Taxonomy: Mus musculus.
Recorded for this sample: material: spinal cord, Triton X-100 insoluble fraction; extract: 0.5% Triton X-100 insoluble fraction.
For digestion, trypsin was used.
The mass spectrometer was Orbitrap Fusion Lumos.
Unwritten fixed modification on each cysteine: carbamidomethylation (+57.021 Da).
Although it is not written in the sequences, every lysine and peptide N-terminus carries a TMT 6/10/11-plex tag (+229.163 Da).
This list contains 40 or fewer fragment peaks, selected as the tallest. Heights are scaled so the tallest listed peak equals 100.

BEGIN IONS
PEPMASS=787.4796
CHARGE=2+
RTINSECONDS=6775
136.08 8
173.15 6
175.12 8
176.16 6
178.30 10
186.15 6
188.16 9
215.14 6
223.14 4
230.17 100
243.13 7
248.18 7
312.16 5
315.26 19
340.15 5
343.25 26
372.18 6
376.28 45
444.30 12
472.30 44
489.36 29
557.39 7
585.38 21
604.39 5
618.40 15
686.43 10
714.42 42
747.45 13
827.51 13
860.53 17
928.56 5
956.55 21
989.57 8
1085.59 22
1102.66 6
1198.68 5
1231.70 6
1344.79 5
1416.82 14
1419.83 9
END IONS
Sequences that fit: {"LELELEELK": 0.99}
Modifications: only the fixed ones | Chemical formula: C66[13C]8H126N12[15N]2O22 | Cleavages seen: 8 of 8 | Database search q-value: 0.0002 | Taxon: Mus musculus | Precursor neutral mass: 1572.945 Da | Stretches of unproven order: none
Marked peaks:
- 215.14: int. EL-CO
- 230.17: intact tag
- 243.13: int. EL
- 315.26: a_1
- 343.25: b_1
- 372.18: int. ELE
- 376.28: y_1
- 444.30: a_2
- 472.30: b_2
- 489.36: y_2
- 557.39: a_3
- 585.38: b_3
- 618.40: y_3
- 686.43: a_4
- 714.42: b_4
- 747.45: y_4
- 827.51: b_5
- 860.53: y_5
- 928.56: a_6
- 956.55: b_6
- 989.57: y_6
- 1085.59: b_7
- 1102.66: y_7
- 1198.68: b_8
- 1231.70: y_8